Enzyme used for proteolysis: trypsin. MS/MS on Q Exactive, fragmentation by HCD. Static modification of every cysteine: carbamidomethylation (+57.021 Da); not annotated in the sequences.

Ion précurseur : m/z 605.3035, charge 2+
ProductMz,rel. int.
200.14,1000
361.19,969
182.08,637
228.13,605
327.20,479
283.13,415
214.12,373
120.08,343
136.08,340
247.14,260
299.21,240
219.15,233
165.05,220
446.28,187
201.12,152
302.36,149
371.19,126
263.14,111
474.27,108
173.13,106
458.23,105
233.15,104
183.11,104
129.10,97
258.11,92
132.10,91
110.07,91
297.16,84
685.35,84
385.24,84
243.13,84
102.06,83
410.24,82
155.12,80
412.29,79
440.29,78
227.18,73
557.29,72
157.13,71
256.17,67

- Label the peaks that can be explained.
  y1 182.08
y2 283.13
b2 228.13
b5 557.29
b6 685.35
b3-H2O 297.16
b4-H2O 410.24
a2 200.14
internal LEQ 371.19
internal SLEQ 458.23
Imm-E 102.06
Imm-Y 136.08

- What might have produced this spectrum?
  #1 NISLEQIETY [99%]

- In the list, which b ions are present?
  b2, b5 and b6.